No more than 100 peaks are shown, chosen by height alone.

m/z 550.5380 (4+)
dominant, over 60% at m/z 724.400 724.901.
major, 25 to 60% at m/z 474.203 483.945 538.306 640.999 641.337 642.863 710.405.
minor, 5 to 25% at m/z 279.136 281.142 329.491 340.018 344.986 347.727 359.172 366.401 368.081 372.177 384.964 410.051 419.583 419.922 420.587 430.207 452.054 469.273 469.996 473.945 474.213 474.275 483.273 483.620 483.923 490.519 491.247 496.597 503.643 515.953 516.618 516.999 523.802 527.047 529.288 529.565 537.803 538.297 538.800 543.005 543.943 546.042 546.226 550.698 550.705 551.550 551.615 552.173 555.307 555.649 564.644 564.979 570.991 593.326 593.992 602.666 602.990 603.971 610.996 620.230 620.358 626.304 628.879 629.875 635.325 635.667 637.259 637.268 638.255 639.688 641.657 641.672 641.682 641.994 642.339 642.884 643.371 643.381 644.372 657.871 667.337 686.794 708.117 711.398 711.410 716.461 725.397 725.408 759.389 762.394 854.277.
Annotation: 279.136 y2; 347.727 b6(2+); 359.172 internal PFN; 469.273 b9(2+); 483.273 b13(3+); 529.288 b10-NH3(2+); 537.803 b10(2+); 538.306 b10(2+) iso1; 546.042 precursor-H2O(4+); 564.644 b15(3+); 564.979 b15(3+) iso1; 602.666 b16(3+); 637.259 y5-H2O; 640.999 b17(3+); 641.337 b17(3+) iso1; 641.672 b17(3+) iso2; 642.863 b12(2+); 724.400 b13(2+); 724.901 b13(2+) iso1; 725.397 b13(2+) iso2; 725.408 b13(2+) iso2
Likeliest peptide: GKRVPRDAGHPLYPFNDPY (confidence 0.90)
Modifications: none
Theoretical neutral mass: 2198.1021 Da
Precursor mass error: +9.4 ppm
Cleavages seen: 8 of 18
Species: Mus musculus
Neutral mass: 2198.123 Da
Order taken from the database: G1-R6, D7-G9, P11-L12, P14-F15, P18-Y19

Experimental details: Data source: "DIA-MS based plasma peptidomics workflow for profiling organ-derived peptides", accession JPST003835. Biological source: Mus musculus. Conditions of this sample: material: liver; extract: endogenous peptide extract. The peptides were not produced by a protease digestion step. Mass spectrometer: timsTOF HT.